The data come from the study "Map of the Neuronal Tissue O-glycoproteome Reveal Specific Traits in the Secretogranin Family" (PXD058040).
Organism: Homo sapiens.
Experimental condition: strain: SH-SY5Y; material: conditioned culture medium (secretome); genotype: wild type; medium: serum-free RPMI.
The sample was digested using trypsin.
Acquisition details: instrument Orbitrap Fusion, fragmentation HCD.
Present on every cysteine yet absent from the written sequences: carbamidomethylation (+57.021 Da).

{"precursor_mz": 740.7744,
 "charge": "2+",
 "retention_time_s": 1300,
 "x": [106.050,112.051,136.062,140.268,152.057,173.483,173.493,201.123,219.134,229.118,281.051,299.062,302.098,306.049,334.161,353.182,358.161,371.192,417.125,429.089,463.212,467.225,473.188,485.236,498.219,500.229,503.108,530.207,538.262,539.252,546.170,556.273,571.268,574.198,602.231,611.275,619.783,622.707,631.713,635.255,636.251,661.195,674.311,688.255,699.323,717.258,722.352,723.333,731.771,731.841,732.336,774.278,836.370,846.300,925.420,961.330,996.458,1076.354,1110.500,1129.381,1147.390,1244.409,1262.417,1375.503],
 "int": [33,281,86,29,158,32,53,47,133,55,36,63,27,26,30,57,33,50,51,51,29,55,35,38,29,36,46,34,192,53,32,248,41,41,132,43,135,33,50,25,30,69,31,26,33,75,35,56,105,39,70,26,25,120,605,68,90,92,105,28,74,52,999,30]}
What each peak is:
  106.050 y1 +S
  219.134 y2 +L
  334.161 y3 +D
  635.255 y6 +DDA
  229.118 b2 +LD
  358.161 b3 +E
  473.188 b4 +D
  602.231 b5 +E
  717.258 b6 +D
  846.300 b7 +E
  961.330 b8 +D
  1076.354 b9 +D
  1147.390 b10 +A
  1262.417 b11 +D
  1375.503 b12 +L
  1129.381 b10-H2O
  1244.409 b11-H2O
  201.123 a2
  731.771 prec-H2O²⁺
  302.098 internal DDA
  417.125 internal DDAD
Candidates:
  LDEDEDEDDADLS (high)
Protein: Zinc finger Ran-binding domain-containing protein 2 (ZRANB2, O95218)
Protein's organism: Homo sapiens
Observed mass: 1479.534 Da